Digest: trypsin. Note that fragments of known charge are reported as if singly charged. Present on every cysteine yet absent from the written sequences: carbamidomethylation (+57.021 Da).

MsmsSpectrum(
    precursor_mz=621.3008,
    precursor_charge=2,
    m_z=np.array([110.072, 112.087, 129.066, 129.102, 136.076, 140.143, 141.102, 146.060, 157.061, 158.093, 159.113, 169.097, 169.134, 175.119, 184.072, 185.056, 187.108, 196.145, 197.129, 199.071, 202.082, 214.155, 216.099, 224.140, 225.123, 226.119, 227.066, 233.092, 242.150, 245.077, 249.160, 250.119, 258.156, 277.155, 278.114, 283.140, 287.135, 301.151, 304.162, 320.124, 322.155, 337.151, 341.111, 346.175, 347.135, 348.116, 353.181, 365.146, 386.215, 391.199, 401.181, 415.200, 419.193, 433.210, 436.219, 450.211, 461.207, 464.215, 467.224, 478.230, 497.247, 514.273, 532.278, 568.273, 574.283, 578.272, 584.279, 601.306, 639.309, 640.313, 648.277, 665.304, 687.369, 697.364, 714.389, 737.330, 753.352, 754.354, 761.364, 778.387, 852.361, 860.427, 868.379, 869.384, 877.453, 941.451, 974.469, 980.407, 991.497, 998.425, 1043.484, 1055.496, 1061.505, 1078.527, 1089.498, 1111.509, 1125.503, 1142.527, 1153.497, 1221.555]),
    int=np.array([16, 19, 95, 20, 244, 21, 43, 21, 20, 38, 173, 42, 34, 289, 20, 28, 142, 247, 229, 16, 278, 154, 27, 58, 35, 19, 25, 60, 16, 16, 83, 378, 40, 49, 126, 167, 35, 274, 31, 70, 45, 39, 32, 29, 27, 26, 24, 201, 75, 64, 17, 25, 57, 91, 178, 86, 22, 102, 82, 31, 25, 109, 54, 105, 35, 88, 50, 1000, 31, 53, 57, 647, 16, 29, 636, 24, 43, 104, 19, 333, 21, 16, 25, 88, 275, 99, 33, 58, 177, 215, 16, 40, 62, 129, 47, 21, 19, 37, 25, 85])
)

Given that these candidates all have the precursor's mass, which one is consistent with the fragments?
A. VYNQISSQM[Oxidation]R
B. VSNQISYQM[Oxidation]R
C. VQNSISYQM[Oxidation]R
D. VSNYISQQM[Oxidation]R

D.

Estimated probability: 0.99
Peak annotations:
y1 175.119
y2 322.155
y3 450.211
y4 578.272
y5 665.304
y6 778.387
y7 941.451
y8 1055.496
y9 1142.527
b2 187.108
b3 301.151
b4 464.215
y1-NH3 158.093
y2-CH4SO 258.156
y3-CH4SO 386.215
y4-CH4SO 514.273
y5-CH4SO 601.306
y5-NH3 648.277
y6-CH4SO 714.389
y6-NH3 761.364
y7-CH4SO 877.453
y8-CH4SO 991.497
y9-CH4SO 1078.527
y9-NH3 1125.503
b2-H2O 169.097
b3-H2O 283.140
a2 159.113
a4 436.219
SNY-H2O internal 347.135
SNY internal 365.146
NYI internal 391.199
SNYI internal 478.230
immonium R-NH3 112.087
immonium Y 136.076